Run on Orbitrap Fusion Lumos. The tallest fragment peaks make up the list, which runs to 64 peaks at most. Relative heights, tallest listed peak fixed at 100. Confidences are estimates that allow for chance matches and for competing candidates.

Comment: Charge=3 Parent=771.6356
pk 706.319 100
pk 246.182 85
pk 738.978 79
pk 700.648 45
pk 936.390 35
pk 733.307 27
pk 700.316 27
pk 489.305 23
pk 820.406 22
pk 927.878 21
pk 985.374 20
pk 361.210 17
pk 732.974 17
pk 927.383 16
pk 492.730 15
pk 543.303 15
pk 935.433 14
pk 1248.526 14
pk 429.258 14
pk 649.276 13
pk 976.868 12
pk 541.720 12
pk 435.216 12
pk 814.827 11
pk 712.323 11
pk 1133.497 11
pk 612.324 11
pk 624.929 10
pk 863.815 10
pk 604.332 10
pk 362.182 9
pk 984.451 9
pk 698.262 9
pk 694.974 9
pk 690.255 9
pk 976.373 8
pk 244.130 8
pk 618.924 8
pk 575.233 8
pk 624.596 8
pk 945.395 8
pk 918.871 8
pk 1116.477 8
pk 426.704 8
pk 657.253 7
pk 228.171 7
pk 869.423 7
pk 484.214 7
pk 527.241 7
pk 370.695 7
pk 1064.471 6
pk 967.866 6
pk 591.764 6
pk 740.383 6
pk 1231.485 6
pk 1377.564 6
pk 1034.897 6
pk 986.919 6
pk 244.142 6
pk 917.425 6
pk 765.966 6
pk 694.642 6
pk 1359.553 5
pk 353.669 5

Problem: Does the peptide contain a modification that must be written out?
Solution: Yes, the peptide has phosphorylation on S6 and phosphorylation on S10.

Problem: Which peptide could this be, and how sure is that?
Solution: RSGKNS(ph)QEDS(ph)EDSEDKDVK (prob. 98%)

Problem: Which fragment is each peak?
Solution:
y2-H2O 228.17
int(DK) 244.13
b2 244.14
y2 246.18
y3 361.21
b7-H3PO4^2 370.70
b4 429.26
b8-H3PO4^2 435.22
y4 489.31
b9-H3PO4^2 492.73
b9^2 541.72
b5 543.30
y5 604.33
b6-H3PO4 612.32
b12-H3PO4^2 698.26
precursor-H3PO4^3 738.98
b7-H3PO4 740.38
precursor-NH3^3 765.97
y7 820.41
b15-H3PO4^2 863.82
b8-H3PO4 869.42
y8-H2O 917.43
y8 935.43
b9-H3PO4 984.45
b17-H3PO4^2 985.37
y9 1064.47
y10-H3PO4 1133.50
y10 1231.49
y11-H3PO4 1248.53
y12-H3PO4 1377.56

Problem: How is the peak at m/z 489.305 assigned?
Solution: Assignment for m/z 489.305: y4, i.e. the last 4 residues (KDVK), charge 1+.